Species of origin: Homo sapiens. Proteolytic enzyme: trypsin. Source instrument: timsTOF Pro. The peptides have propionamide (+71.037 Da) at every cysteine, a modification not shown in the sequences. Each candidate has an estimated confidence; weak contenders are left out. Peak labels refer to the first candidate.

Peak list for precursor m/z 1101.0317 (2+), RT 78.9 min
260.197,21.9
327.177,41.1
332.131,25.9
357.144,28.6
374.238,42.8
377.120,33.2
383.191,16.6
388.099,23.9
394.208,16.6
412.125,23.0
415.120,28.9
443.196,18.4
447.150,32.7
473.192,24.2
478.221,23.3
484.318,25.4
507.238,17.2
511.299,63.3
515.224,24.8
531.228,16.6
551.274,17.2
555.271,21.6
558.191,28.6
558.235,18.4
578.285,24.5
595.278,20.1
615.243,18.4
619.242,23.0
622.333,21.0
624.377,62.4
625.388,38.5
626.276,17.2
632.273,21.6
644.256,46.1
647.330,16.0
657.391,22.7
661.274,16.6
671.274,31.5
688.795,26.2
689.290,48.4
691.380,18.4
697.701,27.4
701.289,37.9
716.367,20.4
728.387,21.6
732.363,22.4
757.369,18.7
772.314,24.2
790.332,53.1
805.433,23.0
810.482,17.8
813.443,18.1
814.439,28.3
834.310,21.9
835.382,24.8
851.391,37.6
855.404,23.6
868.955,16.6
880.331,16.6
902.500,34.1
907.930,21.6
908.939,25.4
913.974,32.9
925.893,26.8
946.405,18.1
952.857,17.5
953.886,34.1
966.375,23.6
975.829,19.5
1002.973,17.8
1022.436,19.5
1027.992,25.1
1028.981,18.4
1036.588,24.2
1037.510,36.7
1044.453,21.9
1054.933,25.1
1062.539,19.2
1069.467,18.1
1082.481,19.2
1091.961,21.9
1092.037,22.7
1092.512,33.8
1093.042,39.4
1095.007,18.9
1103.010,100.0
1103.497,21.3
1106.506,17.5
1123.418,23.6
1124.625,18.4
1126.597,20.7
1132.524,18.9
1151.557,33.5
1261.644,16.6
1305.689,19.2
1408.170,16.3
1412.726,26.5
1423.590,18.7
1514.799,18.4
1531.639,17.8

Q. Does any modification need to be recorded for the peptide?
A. No.

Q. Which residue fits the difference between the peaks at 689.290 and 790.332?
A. The peaks are 101.042 apart, matching threonine (T) with residue mass 101.048.

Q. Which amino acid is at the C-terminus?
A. Lysine, written K.

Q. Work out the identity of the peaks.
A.
y2 +LK	260.197
y3 +N	374.238
y4 +H	511.299
y5 +L	624.377
y7 +SV	810.482
y10 +NEA	1124.625
y14 2+	813.443
b4	447.150
b6 +EL	689.290
b7 +T	790.332
b18 2+	1027.992
y15-H2O 2+	868.955
b5-H2O	558.191
b6-H2O	671.274
b7-H2O	772.314
parent-H2O 2+	1092.037
parent-NH3 2+	1092.512
internal CLNE	531.228

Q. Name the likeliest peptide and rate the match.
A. EDMAELTCLNEASVLHNLK (confidence 0.98)

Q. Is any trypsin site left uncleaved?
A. None were missed.

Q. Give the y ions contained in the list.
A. y2, y3, y4, y5, y7, y10 and y14.

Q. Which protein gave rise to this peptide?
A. Myosin-10 (MYH10, P35580), residues 88 to 106; the same sequence is also encoded elsewhere (other genes: 1).

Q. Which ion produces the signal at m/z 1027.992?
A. You are looking at b18 2+ at m/z 1027.992, which corresponds to the first 18 residues (EDMAELTCLNEASVLHNL), charge 2+.